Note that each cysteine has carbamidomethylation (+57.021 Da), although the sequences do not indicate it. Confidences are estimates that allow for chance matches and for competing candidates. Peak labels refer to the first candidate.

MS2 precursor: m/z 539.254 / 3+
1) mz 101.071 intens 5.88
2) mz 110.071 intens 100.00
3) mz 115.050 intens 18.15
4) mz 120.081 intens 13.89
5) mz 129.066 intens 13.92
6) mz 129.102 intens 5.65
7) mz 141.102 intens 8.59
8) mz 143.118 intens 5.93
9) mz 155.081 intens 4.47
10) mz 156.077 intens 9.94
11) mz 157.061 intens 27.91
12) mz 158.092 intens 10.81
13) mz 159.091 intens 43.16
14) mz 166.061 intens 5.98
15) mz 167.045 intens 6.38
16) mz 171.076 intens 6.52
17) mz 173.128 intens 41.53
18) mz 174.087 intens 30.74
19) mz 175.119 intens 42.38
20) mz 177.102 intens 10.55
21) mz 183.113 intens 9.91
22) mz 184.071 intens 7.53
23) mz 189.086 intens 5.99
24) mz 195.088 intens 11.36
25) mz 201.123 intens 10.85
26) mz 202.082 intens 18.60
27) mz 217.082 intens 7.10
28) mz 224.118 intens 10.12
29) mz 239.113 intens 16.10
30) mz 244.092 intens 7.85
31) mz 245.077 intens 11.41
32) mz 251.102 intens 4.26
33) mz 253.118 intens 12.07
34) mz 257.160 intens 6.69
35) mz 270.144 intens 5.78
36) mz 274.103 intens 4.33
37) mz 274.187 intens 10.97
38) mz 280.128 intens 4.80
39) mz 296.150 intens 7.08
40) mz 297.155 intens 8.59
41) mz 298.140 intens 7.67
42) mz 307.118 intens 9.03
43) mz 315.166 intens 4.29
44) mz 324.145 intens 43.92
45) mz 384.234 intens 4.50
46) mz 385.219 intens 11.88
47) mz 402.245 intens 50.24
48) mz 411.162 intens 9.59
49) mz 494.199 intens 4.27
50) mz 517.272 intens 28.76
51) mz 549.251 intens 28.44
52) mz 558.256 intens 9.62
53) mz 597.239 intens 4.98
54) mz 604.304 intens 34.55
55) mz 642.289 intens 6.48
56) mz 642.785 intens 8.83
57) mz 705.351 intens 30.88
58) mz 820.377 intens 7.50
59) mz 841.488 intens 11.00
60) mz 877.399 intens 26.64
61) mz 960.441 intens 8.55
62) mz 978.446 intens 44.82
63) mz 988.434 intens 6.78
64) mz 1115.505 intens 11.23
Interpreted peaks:
y1 +R	175.119
y2 +V	274.187
y3 +Q	402.245
y4 +D	517.272
y5 +S	604.304
y6 +T	705.351
y7 +D	820.377
y8 +G	877.399
y9 +T	978.446
y10 +H	1115.505
y10(2+)	558.256
b2 +NS	202.082
b3 +L	315.166
y1-NH3	158.092
y2-NH3	257.160
y3-H2O	384.234
y3-NH3	385.219
y9-H2O	960.441
y10-H2O(2+)	549.251
y11-H2O(2+)	642.289
y11-NH3(2+)	642.785
b2-H2O	184.071
b3-H2O	297.155
b3-NH3	298.140
a2	174.087
internal TS-H2O	171.076
internal SL-CO	173.128
internal SL-H2O	183.113
internal TS	189.086
internal SL	201.123
internal DT	217.082
internal HT	239.113
internal DQ	244.092
internal TGD	274.103
internal WH-CO	296.150
internal WH	324.145
internal HTGD	411.162
immonium Q	101.071
immonium H	110.071
immonium W	159.091
Sequence: NSLWHTGDTSDQVR
Probability: 0.99
Modifications: none | Elemental formula: C67H102N22O25 | Matched intensity: 77% | Bonds covered: 12 of 13 | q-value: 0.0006 | Measured neutral mass: 1614.740 Da

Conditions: Species sampled: Homo sapiens. Recorded for this sample: material: normal palmar fascia explant tissue; clinical group: normal (carpal tunnel surgery control). Digestion protease: trypsin. Which instrument? Q Exactive.